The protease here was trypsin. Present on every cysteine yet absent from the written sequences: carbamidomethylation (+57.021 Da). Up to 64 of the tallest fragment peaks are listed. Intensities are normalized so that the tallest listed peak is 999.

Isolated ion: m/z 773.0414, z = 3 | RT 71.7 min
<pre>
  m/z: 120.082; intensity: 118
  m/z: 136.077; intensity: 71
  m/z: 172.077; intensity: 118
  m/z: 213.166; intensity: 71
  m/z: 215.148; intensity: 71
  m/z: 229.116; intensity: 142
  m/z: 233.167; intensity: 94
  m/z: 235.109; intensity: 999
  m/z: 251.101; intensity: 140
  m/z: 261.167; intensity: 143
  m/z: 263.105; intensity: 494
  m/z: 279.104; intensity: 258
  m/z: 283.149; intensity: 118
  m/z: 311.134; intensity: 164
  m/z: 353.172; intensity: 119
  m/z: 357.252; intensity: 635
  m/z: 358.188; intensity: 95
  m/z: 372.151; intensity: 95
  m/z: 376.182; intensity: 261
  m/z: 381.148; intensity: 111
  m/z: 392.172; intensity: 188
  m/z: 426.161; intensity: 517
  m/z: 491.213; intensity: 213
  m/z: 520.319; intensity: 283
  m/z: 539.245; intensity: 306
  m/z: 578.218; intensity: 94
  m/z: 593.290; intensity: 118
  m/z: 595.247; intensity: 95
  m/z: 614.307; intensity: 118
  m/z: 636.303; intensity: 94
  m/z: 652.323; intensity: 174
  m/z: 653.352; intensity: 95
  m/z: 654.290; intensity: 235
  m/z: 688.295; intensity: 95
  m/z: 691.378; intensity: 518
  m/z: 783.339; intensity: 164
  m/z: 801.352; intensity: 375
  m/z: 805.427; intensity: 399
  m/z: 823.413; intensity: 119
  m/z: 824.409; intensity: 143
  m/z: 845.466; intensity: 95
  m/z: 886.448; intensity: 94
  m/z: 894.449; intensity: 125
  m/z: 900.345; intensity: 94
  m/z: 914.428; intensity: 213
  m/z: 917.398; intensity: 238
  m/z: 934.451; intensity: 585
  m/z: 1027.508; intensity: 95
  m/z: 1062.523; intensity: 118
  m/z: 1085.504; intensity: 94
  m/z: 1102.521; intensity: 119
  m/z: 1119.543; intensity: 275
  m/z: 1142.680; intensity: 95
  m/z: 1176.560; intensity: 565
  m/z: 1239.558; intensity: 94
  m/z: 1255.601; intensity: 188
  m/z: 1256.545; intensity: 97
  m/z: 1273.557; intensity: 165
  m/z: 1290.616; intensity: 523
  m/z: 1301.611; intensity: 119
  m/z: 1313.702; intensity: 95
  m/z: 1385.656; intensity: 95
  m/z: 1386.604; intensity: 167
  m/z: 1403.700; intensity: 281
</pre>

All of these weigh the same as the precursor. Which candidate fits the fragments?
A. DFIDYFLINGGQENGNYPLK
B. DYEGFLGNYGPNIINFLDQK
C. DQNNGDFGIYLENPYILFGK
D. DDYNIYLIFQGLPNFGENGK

Answer: A
How many b and y ions does each candidate match? 17 for A, 0 for B, 0 for C and 0 for D.

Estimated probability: 0.99
Assignments: 120.082 -> F immonium; 136.077 -> Y immonium; 229.116 -> int. ID; 235.109 -> a2; 263.105 -> b2; 357.252 -> y3; 372.151 -> int. QEN; 376.182 -> b3; 491.213 -> b4; 520.319 -> y4; 691.378 -> y6; 783.339 -> b6-H2O; 801.352 -> b6; 805.427 -> y7; 823.413 -> y15-H2O 2+; 914.428 -> b7; 934.451 -> y8; 1027.508 -> b8; 1062.523 -> y9; 1102.521 -> y10-NH3; 1119.543 -> y10; 1176.560 -> y11; 1255.601 -> b11; 1273.557 -> y12-NH3; 1290.616 -> y12; 1385.656 -> y13-H2O; 1403.700 -> y13